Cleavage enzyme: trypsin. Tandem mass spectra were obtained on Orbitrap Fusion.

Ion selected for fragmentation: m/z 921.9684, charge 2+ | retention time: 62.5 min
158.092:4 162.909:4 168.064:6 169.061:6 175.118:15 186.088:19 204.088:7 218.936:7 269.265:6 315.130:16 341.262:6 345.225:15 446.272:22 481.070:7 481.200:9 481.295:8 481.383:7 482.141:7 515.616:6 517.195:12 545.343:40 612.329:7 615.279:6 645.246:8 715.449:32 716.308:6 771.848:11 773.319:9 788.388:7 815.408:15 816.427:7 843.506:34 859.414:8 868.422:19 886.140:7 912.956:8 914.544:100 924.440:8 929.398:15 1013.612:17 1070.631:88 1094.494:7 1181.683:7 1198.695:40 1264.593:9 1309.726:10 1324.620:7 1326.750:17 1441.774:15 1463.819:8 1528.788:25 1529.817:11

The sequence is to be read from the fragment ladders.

The neutral mass of the precursor (m/z 921.9684, 2+) is 1841.922 Da.

Start at 19.018 (water plus a proton) and follow the y series from the C-terminus:
y1 175.118: +156.100 = R
y3 345.225: +170.107 = a gap (could be A + V, or G + L/I, in either order)
y4 446.272: +101.047 = T
y5 545.343: +99.071 = V
y7 715.449: +170.106 = a gap (could be A + V, or G + L/I, in either order)
y8 843.506: +128.057 = Q
y9 914.544: +71.038 = A
y10 1013.612: +99.068 = V
y11 1070.631: +57.019 = G
y12 1198.695: +128.064 = Q
y13 1326.750: +128.055 = Q
y14 1441.774: +115.024 = D
From the last y ion up to MH+: 401.16 = an open gap

The b-ion series, read from the N-terminus, with a start of 1.007 (one proton):
b2 186.088: +185.081 = a gap (could be A + N, or G + Q, in either order)
b3 315.130: +129.042 = E
b5 517.195: +202.065 = a gap (could be A + M, or C + V, or D + S, in either order)
b6 645.246: +128.051 = Q
b? 929.398: +284.152 = a gap (could be Q + R, in either order)

Between the cleavages of b 315.130 and y 1441.774, by the precursor mass: 87.03 = S

That gives <185.081>ESDQQGVAQ<170.106>VT<170.107>R; these steps do not settle the rest.

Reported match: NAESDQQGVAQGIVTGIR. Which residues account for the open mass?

185.081 = NA (calculated 185.080)
170.106 = GI (calculated 170.106)
170.107 = GI (calculated 170.106)
The whole peptide comes to 1841.923 Da, against 1841.922 measured.

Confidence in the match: confident, 99%
Interpreted peaks:
914.544,y9
1070.631,y11
1198.695,y12
545.343,y5
843.506,y8
715.449,y7
446.272,y4
186.088,b2
1326.750,y13
1013.612,y10
315.130,b3
929.398,b9
1441.774,y14
345.225,y3
175.118,y1
517.195,b5
1309.726,y13-17
645.246,b6
912.956,p-18^2
169.061,b2-17
158.092,a2